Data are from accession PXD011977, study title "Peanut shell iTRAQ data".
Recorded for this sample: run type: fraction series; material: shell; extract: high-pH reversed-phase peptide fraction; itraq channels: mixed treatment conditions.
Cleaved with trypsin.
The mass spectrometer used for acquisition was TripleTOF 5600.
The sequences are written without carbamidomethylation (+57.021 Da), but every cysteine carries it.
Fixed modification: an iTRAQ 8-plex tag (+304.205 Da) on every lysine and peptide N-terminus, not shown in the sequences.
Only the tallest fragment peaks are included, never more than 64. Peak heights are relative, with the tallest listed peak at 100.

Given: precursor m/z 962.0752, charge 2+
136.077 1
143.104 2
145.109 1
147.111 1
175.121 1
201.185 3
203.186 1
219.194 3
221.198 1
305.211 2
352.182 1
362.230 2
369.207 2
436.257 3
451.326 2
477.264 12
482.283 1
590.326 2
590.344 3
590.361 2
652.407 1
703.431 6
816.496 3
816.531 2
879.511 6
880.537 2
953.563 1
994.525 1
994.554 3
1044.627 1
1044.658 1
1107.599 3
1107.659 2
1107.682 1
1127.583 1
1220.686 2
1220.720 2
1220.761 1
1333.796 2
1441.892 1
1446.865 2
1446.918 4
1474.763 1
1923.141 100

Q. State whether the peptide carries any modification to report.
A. None.

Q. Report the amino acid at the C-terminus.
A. Arginine, i.e. R.

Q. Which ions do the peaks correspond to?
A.
175.121	y1+ +R
482.283	y4+ +LHG
879.511	y8+
994.554	y9+ +D
1220.720	y11+ +LI
1333.796	y12+ +L
1446.865	y13+ +I
362.230	b1+ +G
477.264	b2+ +D
590.344	b3+ +I
703.431	b4+ +L
1044.627	b7+ +LID
953.563	precursor-NH3++
1923.141	precursor+
305.211	cleaved tag

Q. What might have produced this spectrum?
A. GDILLIDNLAVLHGR (firm, 99%)